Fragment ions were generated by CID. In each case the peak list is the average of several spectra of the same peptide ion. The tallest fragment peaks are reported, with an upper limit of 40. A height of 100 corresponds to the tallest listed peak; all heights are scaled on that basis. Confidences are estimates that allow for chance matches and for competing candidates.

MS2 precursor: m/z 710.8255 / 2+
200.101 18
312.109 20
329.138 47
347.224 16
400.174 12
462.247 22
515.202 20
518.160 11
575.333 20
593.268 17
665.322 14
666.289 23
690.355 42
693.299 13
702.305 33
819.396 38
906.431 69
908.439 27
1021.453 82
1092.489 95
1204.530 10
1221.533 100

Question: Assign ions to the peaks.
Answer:
347.224 y3
462.247 y4
575.333 y5
690.355 y6
819.396 y7
906.431 y8
1021.453 y9
1092.489 y10
1221.533 y11
200.101 b2
329.138 b3
400.174 b4
515.202 b5
666.289 y12-H2O 2+
312.109 b3-NH3
702.305 parent-NH3 2+

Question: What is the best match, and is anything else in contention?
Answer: AQEADSEDLDLSK
P(correct): 99%
Other candidates: none in contention

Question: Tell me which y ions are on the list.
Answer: y3, y4, y5, y6, y7, y8, y9, y10 and y11.

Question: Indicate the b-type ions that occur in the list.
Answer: b2, b3, b4 and b5.

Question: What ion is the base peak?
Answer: The peak at m/z 1221.533 is y11: the last 11 residues (EADSEDLDLSK), charge 1+.

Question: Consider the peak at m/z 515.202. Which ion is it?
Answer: mz=515.202; ion=b5; description=the first 5 residues (AQEAD), charge 1+